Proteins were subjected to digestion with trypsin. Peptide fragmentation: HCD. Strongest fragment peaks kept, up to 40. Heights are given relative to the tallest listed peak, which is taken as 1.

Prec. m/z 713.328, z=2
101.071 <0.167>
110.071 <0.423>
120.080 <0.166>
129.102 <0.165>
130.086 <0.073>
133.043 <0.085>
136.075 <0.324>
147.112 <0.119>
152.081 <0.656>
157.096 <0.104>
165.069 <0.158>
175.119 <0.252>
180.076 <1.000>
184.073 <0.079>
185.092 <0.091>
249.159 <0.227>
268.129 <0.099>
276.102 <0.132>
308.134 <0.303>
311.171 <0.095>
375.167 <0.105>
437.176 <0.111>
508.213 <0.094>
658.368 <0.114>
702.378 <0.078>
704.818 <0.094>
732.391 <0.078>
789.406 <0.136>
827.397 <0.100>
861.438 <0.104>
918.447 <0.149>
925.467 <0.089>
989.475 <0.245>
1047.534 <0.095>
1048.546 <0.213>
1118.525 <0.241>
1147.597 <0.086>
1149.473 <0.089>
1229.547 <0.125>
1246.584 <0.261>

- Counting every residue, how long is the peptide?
  Number of residues: 12.

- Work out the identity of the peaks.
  {"101.071": "Imm-Q", "110.071": "Imm-H", "152.081": "a1", "175.119": "y1", "180.076": "b1", "308.134": "b2", "437.176": "b3", "508.213": "b4", "658.368": "y6", "704.818": "p-NH3²⁺", "789.406": "y7", "918.447": "y8", "989.475": "y9", "1118.525": "y10", "1229.547": "y11-NH3", "1246.584": "y11"}

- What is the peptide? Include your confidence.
  [+42.0106]-HQEAEMAQNAVR [confident, 99%]

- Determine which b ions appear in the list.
  b1, b2, b3 and b4.

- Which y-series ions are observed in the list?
  y1, y6, y7, y8, y9, y10 and y11.